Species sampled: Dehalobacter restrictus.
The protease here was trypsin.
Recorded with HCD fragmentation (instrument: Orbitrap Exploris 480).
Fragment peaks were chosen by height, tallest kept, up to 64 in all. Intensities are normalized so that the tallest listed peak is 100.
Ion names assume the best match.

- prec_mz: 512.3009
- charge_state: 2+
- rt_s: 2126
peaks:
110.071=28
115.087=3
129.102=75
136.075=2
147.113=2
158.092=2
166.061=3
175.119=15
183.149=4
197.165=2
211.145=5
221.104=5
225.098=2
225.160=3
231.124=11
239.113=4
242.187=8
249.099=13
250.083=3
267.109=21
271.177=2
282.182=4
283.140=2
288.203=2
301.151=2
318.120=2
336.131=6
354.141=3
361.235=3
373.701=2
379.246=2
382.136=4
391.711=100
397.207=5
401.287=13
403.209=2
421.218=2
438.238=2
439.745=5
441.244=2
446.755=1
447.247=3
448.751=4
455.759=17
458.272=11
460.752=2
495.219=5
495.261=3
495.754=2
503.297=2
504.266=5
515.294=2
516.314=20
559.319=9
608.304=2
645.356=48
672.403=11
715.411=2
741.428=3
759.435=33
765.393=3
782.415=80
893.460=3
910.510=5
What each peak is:
175.119	y1
288.203	y2
401.287	y3
516.314	y4
645.356	y5
782.415	y6
391.711	y6 2+
910.510	y7
455.759	y7 2+
242.187	b2
379.246	b3
158.092	y1-NH3
271.177	y2-NH3
765.393	y6-NH3
446.755	y7-H2O 2+
447.247	y7-NH3 2+
225.160	b2-NH3
361.235	b3-H2O
503.297	precursor-H2O 2+
239.113	internal HE-CO
249.099	internal HE-H2O
267.109	internal HE
382.136	internal HED
495.219	internal HEDI
110.071	immonium H
Rank 1: IKHEDIIR
Est. probability: 0.99
Modifications: none; Formula: C45H78N14O13; Monoisotopic mass: 1022.5873 Da; Precursor error: -0.0 ppm; Share of listed intensity explained: 62%; Bonds covered: 7 of 7; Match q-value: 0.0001; Precursor neutral mass: 1022.587 Da